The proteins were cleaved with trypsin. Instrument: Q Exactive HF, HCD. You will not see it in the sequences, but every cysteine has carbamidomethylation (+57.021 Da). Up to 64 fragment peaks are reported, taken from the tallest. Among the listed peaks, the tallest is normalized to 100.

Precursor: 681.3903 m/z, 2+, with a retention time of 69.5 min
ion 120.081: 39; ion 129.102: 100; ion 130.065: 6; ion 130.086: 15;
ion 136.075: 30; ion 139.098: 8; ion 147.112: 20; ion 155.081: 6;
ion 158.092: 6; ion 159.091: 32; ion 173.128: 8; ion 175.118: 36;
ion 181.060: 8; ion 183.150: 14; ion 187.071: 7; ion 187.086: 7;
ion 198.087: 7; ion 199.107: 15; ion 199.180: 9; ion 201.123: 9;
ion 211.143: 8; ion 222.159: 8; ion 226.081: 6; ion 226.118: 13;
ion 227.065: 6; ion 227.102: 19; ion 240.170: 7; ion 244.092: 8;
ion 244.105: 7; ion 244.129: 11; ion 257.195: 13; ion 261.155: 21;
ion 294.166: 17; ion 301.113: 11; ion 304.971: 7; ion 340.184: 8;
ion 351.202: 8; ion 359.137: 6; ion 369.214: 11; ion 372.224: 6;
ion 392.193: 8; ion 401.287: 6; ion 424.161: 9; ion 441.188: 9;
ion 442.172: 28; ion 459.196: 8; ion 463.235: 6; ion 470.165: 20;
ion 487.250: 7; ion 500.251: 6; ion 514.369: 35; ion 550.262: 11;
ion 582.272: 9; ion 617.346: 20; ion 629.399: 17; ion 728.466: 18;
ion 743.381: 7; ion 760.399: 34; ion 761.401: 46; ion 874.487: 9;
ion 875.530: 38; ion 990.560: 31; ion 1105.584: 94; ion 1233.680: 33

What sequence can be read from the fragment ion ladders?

Precursor record: m/z 681.3903 | charge 2+ | neutral mass 1360.766 Da.

y-ion ladder, read starting at the C-terminus, from H2O plus a proton (19.018):
y1 175.118: +156.100 = R
y3 401.287: +226.169 = maybe L/I + L/I
y4 514.369: +113.082 = L/I
y5 629.399: +115.030 = D
y6 728.466: +99.067 = V
y7 875.530: +147.064 = F
y8 990.560: +115.030 = D
y9 1105.584: +115.024 = D
y10 1233.680: +128.096 = K
What remains between the final y ion and the whole peptide (MH+)? 128.09 = K

b series, N-terminal residue first, counted from a proton (1.007):
b2 257.195: +256.188 = maybe K + K
b3 372.224: +115.029 = D
b4 487.250: +115.026 = D

Partial sequence: KKDDFVDL<226.169>R. Leu and Ile weigh the same, so both are written L.

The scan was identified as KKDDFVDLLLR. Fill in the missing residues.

- LL: calculated 226.168, observed 226.169
Whole peptide: calculated 1360.771 Da, measured 1360.766.

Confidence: confident
Peaks accounted for: F immonium (120.081), y1-NH3 (158.092), y1 (175.118), b2-NH3 (240.170), b2 (257.195), b3 (372.224), y3 (401.287), b4 (487.250), y4 (514.369), y10++ (617.346), y5 (629.399), y6 (728.466), y7 (875.530), y8 (990.560), y9 (1105.584), y10 (1233.680)